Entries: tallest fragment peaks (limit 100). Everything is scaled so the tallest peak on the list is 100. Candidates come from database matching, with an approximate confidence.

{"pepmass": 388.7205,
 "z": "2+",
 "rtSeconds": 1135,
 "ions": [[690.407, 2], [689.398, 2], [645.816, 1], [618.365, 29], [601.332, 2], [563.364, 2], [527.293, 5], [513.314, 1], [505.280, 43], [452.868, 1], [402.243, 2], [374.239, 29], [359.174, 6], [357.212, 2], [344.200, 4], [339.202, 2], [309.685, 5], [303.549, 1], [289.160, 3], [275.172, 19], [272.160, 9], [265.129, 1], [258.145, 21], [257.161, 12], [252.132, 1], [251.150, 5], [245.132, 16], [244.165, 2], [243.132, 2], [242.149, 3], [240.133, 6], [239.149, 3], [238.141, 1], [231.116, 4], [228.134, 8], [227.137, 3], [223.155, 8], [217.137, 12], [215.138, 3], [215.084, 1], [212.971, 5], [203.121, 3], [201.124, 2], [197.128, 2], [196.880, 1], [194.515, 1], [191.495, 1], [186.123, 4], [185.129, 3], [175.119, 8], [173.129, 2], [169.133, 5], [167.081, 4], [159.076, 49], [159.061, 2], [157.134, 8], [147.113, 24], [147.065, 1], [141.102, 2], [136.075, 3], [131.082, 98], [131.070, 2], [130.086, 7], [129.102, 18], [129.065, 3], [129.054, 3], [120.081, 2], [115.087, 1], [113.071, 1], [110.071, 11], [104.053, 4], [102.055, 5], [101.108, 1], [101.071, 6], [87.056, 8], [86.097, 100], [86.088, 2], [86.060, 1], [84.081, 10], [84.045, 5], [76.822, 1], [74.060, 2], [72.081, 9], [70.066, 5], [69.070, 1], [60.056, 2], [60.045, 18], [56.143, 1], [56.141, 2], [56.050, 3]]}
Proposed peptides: {"SAIMVQK": "99%"}
PTMs: none
Protein match: Peroxisomal acyl-coenzyme A oxidase 1 (ACOX1, Q3SZP5)
Protein positions: 67-73
Assignments: a1 at 60.045; immonium V at 72.081; immonium Q-NH3 at 84.045; immonium K-NH3 at 84.081; immonium L/I at 86.097; immonium Q at 101.071; immonium K at 101.108; immonium M at 104.053; y1-H2O at 129.102; y1-NH3 at 130.086; a2 at 131.082; y1 at 147.113; internal AI-CO at 157.134; b2 at 159.076; internal AI at 185.129; internal MV-CO at 203.121; internal IM-CO at 217.137; internal VQ at 228.134; internal MV at 231.116; a3 at 244.165; internal IM at 245.132; y2-H2O at 257.161; y2-NH3 at 258.145; b3 at 272.160; y2 at 275.172; y5 2+ at 309.685; internal IMV at 344.200; y3-NH3 at 357.212; internal MVQ at 359.174; y3 at 374.239; y4 at 505.280; y5-NH3 at 601.332; y5 at 618.365; y6 at 689.398

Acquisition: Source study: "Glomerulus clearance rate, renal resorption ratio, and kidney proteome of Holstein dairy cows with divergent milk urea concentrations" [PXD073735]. The origin of the sample is Bos taurus. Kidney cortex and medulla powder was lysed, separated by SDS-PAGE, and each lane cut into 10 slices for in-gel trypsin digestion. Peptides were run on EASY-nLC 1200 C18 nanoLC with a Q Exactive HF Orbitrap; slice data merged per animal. Experimental condition: strain: German Holstein; material: kidney cortex and medulla; medium: total mixed ration, 15% crude protein. The protease here was trypsin. Tandem mass spectra were obtained on Q Exactive HF.